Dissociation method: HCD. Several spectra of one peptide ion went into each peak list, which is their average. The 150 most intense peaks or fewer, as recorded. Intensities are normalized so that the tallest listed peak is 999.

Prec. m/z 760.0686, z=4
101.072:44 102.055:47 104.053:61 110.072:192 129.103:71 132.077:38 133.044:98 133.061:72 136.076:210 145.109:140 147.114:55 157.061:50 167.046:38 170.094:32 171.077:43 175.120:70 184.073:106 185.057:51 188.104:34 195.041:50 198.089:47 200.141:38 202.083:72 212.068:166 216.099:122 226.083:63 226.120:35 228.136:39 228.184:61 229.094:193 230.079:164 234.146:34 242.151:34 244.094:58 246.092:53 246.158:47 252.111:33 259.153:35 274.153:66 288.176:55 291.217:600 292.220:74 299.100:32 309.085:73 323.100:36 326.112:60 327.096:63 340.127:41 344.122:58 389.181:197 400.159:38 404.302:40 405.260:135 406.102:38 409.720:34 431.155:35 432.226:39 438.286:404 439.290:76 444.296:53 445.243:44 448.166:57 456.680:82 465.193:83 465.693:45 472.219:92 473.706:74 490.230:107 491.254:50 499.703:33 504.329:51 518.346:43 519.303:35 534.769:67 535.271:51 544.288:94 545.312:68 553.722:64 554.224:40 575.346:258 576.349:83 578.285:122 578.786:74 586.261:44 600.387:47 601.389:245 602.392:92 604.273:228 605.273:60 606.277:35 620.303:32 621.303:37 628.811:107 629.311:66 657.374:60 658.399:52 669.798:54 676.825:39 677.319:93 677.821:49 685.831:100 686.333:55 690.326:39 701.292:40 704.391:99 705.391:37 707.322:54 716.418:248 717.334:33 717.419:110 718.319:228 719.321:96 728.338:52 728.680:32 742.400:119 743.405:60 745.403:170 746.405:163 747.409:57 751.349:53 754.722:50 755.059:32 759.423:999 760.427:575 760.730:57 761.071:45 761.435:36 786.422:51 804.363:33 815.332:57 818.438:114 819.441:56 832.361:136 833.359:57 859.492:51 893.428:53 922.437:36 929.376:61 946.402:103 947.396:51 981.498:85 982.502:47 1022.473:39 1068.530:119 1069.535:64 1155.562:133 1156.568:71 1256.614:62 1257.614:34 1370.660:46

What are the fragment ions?
102.055 Imm-E, 104.053 Imm-M, 110.072 Imm-H, 133.044 Imm-C(cam), 136.076 Imm-Y, 145.109 tag ion, 188.104 int. TN-CO, 198.089 int. TN-H2O, 202.083 int. DN-CO, 216.099 int. TN, 226.083 int. NE-H2O, 229.094 int. NN, 230.079 int. DN, 244.094 int. NE, 246.092 int. NM, 246.158 a1, 274.153 b1, 288.176 y3++, 291.217 y1, 292.220 y1 isotope, 344.122 int. DNN, 389.181 b2, 409.720 y5++, 431.155 int. SDNN, 438.286 y2, 439.290 y2 isotope, 472.219 b3-H2O, 490.230 b3, 491.254 y6++, 534.769 y7++, 535.271 y7++ isotope, 575.346 y3, 576.349 y3 isotope, 578.285 y8++, 578.786 y8++ isotope, 586.261 b4-H2O, 604.273 b4, 605.273 b4 isotope, 606.277 b4 2nd isotope, 628.811 y9++, 629.311 y9++ isotope, 676.825 y10-H2O++, 677.319 y10-NH3++, 677.821 y10-NH3++ isotope, 685.831 y10++, 686.333 y10++ isotope, 690.326 a5, 701.292 b5-NH3, 704.391 y4, 705.391 y4 isotope, 718.319 b5, 719.321 b5 isotope, 751.349 y11++, 804.363 a6, 815.332 b6-NH3, 818.438 y5, 819.441 y5 isotope, 832.361 b6, 833.359 b6 isotope, 929.376 b7-NH3, 946.402 b7, 947.396 b7 isotope, 981.498 y6, 982.502 y6 isotope, 1068.530 y7, 1069.535 y7 isotope, 1155.562 y8, 1156.568 y8 isotope, 1256.614 y9, 1257.614 y9 isotope, 1370.660 y10

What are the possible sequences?
[+144.1021]-EDTNNNNC[+57.0215]SDNNMNTSSYNEHFK[+144.1021]
How sure: 99%

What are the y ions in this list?
y1, y2, y3, y4, y5, y6, y7, y8, y9, y10 and y11.

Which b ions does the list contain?
b1, b2, b3, b4, b5, b6 and b7.

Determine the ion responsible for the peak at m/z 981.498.
m/z 981.498 is due to y6, that is, the last 6 residues (YNEHFK), charge 1+.